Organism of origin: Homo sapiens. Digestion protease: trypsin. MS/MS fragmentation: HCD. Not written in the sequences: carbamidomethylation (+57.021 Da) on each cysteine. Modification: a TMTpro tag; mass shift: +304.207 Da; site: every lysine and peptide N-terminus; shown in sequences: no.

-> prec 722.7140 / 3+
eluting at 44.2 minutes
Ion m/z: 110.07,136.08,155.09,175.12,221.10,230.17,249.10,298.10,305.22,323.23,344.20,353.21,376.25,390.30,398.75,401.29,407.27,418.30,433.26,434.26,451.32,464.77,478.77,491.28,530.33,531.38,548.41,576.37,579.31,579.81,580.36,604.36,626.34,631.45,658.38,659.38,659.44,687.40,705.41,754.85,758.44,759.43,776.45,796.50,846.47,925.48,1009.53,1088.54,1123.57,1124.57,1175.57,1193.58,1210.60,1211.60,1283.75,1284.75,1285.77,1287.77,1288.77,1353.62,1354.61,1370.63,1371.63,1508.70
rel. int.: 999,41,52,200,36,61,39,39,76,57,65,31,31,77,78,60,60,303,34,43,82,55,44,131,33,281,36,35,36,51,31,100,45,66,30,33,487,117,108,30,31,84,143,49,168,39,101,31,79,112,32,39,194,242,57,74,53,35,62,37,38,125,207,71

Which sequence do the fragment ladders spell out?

The precursor at m/z 722.7140 with charge 3+ has a neutral mass of 2165.120 Da.

y ions in order from the C-terminus, measured from water plus a proton (19.018):
y1 175.12: +156.10 = R
y3 401.29: +226.17 = a mass that would fit L/I + L/I
y4 530.33: +129.04 = E
y5 658.38: +128.05 = Q
y6 759.43: +101.05 = T
y7 846.47: +87.04 = S
y8 1009.53: +163.06 = Y
y9 1123.57: +114.04 = N
y10 1210.60: +87.03 = S
y11 1370.63: +160.03 = C(+57.02)
The gap from the last y ion to the whole peptide (MH+) is 795.50, which corresponds to an open gap

b ladder, read from the N-terminal end, beginning with a proton (1.007):
b1 418.30: +417.29 = L/I with the terminal +304.21
b2 531.38: +113.08 = L/I
b3 659.44: +128.06 = Q
b4 796.50: +137.06 = H

Partial sequence: LLQHCSNYSTQE[226.17 Da]R. I and L are not distinguished.

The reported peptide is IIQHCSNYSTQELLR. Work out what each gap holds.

226.17 = LL (calculated 226.168)
Its calculated mass is 2165.122 Da, and the precursor gives 2165.120.

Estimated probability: 0.99
Marked peaks: immonium H = 110.07 | immonium Y = 136.08 | y1 = 175.12 | internal HC = 298.10 | intact tag = 305.22 | a1 = 390.30 | b4++ = 398.75 | y3 = 401.29 | b1 = 418.30 | b5++ = 478.77 | y4 = 530.33 | b2 = 531.38 | b7++ = 579.31 | b7++ M+1 = 579.81 | a3 = 631.45 | y5 = 658.38 | b3 = 659.44 | y6 = 759.43 | b4 = 796.50 | y7 = 846.47 | y8 = 1009.53 | y9 = 1123.57 | y10-NH3 = 1193.58 | y10 = 1210.60 | y10 M+1 = 1211.60 | y11-NH3 = 1353.62 | y11-NH3 M+1 = 1354.61 | y11 = 1370.63 | y11 M+1 = 1371.63